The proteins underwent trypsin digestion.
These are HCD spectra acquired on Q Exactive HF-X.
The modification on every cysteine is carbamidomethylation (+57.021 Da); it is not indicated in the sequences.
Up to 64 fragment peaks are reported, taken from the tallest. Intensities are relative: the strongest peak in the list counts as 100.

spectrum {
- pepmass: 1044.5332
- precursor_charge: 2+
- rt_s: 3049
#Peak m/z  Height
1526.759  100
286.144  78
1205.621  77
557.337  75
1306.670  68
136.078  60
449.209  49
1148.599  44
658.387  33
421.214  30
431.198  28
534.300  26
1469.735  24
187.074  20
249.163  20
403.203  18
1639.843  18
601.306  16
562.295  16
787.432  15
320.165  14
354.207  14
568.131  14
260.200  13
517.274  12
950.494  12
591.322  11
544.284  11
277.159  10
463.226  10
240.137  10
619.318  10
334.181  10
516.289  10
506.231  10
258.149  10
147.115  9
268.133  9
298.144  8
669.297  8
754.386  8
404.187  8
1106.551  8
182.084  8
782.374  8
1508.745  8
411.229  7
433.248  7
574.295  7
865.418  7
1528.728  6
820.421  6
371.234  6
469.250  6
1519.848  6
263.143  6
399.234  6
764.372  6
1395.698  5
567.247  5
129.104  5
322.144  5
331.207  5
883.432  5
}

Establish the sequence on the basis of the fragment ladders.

Precursor neutral mass is 2087.052 Da (m/z 1044.5332, charge state 2+).

y series, read from the C-terminus, beginning at water plus a proton (19.018):
y1 147.115: +128.097 = K
y2 260.200: +113.085 = L/I
y(n) 557.337: +297.137 = a gap, not read here
y(n) 658.387: +101.050 = T
y(n) 787.432: +129.045 = E
y(n) 950.494: +163.062 = Y
y(n) 1148.599: +198.105 = possibly P + T (order not shown)
y(n) 1205.621: +57.022 = G
y(n) 1306.670: +101.049 = T
y(n) 1469.735: +163.065 = Y
y(n) 1526.759: +57.024 = G
y(n) 1639.843: +113.084 = L/I
Going from the last y ion to the whole peptide (MH+): 448.22 = a gap, not read here

b series, reading in from the N-terminus, initial value a proton (1.007):
b(n) 187.074: +186.067 = possibly W, or A + D, or E + G (order not shown)
b(n) 286.144: +99.070 = V
b(n) 449.209: +163.065 = Y
b(n) 562.295: +113.086 = L/I
b(n) 619.318: +57.023 = G
b(n) 883.432: +264.114 = possibly T + Y (order not shown)

Partial sequence: <gap 186.067>VYLGYTG<gap 198.105>YET<gap 297.137>LK. L is written for L/I.

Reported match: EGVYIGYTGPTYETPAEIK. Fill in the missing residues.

Gap 186.067 -> EG (186.064)
Gap 198.105 -> PT (198.100)
Gap 297.137 -> PAE (297.132)
The whole peptide comes to 2087.010 Da, against 2087.052 measured.

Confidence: good, 90%
Peak identities:
y_14	1526.759
b_3	286.144
y_11	1205.621
y_5	557.337
y_12	1306.670
imm. Y	136.078
b_4	449.209
y_10	1148.599
y_6	658.387
a_4	421.214
b_4-18	431.198
a_5	534.300
y_13	1469.735
b_2	187.074
internal YI-28	249.163
y_15	1639.843
b_6-18	601.306
b_5	562.295
y_7	787.432
internal GVY	320.165
y_2	260.200
y_9-18^2	517.274
y_8	950.494
a_6	591.322
b_5-18	544.284
internal YI	277.159
b_6	619.318
internal YIG	334.181
a_3	258.149
y_1	147.115
b_3-18	268.133
internal PAE	298.144
y_14-18	1508.745
internal PAEI	411.229
internal GVYI	433.248
b_8-18	865.418
y_15^2	820.421
y_3-18	371.234
internal VY	263.143
b_7-18	764.372
y_1-18	129.104
internal GYT	322.144
b_8	883.432